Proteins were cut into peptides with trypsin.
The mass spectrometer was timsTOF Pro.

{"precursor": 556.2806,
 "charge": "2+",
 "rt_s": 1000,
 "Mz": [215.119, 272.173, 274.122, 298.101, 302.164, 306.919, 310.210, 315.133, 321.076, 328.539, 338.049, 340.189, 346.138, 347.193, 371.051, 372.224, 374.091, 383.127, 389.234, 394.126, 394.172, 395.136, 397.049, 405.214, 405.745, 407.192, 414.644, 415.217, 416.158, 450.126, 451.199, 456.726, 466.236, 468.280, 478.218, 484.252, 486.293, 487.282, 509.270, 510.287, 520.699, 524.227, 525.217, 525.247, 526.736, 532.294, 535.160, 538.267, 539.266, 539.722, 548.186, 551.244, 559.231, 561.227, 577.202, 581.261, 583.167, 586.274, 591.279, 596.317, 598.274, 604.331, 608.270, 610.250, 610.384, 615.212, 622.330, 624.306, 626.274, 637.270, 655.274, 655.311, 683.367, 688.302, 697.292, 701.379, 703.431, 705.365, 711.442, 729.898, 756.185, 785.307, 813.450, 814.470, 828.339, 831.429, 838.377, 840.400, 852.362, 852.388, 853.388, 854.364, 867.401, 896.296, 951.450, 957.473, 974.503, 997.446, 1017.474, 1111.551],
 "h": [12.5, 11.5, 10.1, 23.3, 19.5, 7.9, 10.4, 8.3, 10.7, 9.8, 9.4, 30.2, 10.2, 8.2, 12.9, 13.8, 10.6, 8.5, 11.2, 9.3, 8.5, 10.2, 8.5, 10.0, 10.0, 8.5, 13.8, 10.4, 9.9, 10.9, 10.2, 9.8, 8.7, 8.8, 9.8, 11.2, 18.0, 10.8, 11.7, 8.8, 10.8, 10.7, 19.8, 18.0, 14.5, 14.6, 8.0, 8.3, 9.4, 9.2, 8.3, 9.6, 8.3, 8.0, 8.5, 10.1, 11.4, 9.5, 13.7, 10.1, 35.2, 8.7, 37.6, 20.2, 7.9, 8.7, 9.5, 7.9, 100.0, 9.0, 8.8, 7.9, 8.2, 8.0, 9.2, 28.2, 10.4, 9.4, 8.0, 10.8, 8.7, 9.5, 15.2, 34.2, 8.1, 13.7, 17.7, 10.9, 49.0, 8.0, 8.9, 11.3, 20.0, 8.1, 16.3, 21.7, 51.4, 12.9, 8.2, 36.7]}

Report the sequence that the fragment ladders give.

Precursor: m/z 556.2806; charge: 2+; neutral mass: 1110.547 Da.

y ladder, read from the C-terminal end, beginning with water plus a proton (19.018):
y? 389.234: +370.216 = residues not identified by this step
y? 486.293: +97.059 = P
y? 701.379: +215.086 = a gap (could be N + T, or Q + S, in either order)
y? 814.470: +113.091 = L/I
y? 974.503: +160.033 = C(+57.02)
Delta (MH+ - last y): 137.05 = H

b ladder, starting at 1.007 for a proton, read from the N-terminus:
b2 298.101: +297.094 = a gap (could be C(+57.02) + H, in either order)
b? 525.217: +227.116 = a gap (could be L/I + N, or Q + V, in either order)
b? 626.274: +101.057 = T
b? 852.362: +226.088 = a gap (could be E + P, in either order)
From the last b ion to the whole peptide (MH+ - H2O): 241.18 = a gap (could be K + L/I, in either order)

Given the precursor mass, the b ion at 525.217 and the y ion at 701.379 break bonds that are 114.03 apart: possibly N, or G + G
Given the precursor mass, the b ion at 852.362 and the y ion at 389.234 break bonds that are 129.03 apart: E

Result: HC[Carbamidomethyl]L[114.03]TPE[241.18], incomplete where a mass is shown. L = Leu or Ile.

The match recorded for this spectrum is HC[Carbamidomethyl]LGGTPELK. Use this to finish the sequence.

Gap 114.03 -> GG (114.043)
Gap 241.18 -> LK (241.179)
Its calculated mass is 1110.549 Da, and the precursor gives 1110.547.

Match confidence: 0.99
Assignments:
| m/z | ion |
|---|---|
| 298.101 | b2 |
| 340.189 | internal PEL |
| 389.234 | y3 |
| 468.280 | y4-H2O |
| 486.293 | y4 |
| 525.217 | b5 |
| 598.274 | a6 |
| 608.270 | b6-H2O |
| 626.274 | b6 |
| 683.367 | y7-H2O |
| 701.379 | y7 |
| 814.470 | y8 |
| 852.362 | b8 |
| 957.473 | y9-NH3 |
| 974.503 | y9 |